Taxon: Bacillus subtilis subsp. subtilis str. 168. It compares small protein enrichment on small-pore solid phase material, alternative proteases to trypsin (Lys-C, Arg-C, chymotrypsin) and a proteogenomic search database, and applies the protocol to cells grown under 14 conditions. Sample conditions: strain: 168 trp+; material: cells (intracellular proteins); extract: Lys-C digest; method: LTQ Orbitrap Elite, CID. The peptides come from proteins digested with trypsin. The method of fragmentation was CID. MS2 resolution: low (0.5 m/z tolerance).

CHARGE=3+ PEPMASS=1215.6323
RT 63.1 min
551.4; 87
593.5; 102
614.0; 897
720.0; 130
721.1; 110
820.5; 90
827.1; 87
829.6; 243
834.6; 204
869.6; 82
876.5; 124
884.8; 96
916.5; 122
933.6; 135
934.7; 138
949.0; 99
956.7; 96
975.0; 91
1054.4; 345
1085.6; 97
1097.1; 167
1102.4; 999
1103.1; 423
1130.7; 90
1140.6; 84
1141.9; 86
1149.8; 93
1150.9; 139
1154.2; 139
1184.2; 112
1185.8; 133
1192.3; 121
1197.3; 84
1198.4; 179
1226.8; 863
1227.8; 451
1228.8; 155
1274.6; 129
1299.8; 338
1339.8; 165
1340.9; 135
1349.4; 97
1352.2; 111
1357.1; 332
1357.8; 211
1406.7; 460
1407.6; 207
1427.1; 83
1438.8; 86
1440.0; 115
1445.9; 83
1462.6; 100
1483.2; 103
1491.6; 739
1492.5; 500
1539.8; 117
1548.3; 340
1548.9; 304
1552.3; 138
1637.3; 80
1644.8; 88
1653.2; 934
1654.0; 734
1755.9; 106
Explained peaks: 829.6: y(7) | 1226.8: y(11) | 614.0: y(11)++ | 1339.8: y(12) | 1438.8: y(13) | 720.0: y(13)++ | 1357.1: y(24)++ | 1462.6: y(26)++ | 1491.6: y(27)++ | 1653.2: y(30)++ | 1102.4: y(30)+++ | 551.4: b(5) | 834.6: b(8) | 933.6: b(9) | 1149.8: b(11) | 1054.4: y(19)++ or b(19)++ | 1227.8: y(11) 13C | 1340.9: y(12) 13C
Proposed sequence: LNIPIIGIVDTNC(cam)DPDEIDVVIPANDD(cam)AIRAVK
Certainty: 30%
Alternative assignments: LNIPIIGIVDTNC(cam)DPDEIDVVIPAND(cam)DAIRAVK (5%)
Neutral mass: 3643.875 Da